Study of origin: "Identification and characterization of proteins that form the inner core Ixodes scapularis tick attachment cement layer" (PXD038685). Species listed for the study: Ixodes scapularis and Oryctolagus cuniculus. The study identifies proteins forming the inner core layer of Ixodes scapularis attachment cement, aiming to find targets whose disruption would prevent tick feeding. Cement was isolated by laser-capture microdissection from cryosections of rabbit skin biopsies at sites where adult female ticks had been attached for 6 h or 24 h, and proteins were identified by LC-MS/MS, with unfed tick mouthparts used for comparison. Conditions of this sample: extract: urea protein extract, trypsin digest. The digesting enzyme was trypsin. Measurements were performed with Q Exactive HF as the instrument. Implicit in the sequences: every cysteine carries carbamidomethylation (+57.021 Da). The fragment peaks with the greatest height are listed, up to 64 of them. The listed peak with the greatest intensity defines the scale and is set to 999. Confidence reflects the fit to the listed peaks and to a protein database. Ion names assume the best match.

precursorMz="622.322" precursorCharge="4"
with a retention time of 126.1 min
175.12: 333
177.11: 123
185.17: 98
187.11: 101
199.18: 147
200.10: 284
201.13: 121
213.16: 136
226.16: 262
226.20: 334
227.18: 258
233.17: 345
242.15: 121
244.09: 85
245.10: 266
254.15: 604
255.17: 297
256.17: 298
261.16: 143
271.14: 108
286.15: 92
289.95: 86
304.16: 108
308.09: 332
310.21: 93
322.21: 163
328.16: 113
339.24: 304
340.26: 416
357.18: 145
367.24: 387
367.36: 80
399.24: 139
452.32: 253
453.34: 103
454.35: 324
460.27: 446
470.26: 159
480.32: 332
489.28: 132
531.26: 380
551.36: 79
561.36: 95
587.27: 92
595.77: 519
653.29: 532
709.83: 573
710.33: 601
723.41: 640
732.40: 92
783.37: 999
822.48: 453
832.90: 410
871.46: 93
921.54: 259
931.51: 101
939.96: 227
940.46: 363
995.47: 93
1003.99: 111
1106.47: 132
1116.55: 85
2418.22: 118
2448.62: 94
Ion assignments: y_1 at 175.12; y_2 at 304.16; y_3 at 460.27; y_8^2+ at 531.26; y_9^2+ at 595.77; y_10^2+ at 653.29; y_11^2+ at 709.83; y_12^2+ at 783.37; y_13^2+ at 832.90; y_15^2+ at 939.96; y_16^2+ at 1003.99; b_3 at 254.15; b_4 at 367.24; b_5 at 480.32; b_7 at 723.41; b_8 at 822.48; b_9 at 921.54; y_2-18 at 286.15; y_9-17^2+ at 587.27; y_16-17^2+ at 995.47; a_3 at 226.16; a_4 at 339.24; a_5 at 452.32; internal VL-28 at 185.17; internal LI-28 at 199.18; internal VL at 213.16; internal LI at 227.18; internal FL-28 at 233.17; internal IQ at 242.15; internal QD at 244.09; internal FL at 261.16; internal PVL at 310.21; internal IQD at 357.18; internal LIQD at 470.26; internal PVLIQ at 551.36; y_11^2+ isotope at 710.33; y_15^2+ isotope at 940.46
Peptide: GPVLIQDVVFLDEMAHFDRER
Assignment confidence: firm
Not ruled out: n/a
Modified residues: none
Molecular formula: C111H172N30O33S
Calculated mass: 2485.2424 Da
Protein match: Catalase (A0A4D5RXB2)
Position in protein: 26-46
Species: Ixodes scapularis
Residues whose order the peaks leave open: G1-V3, M14-D18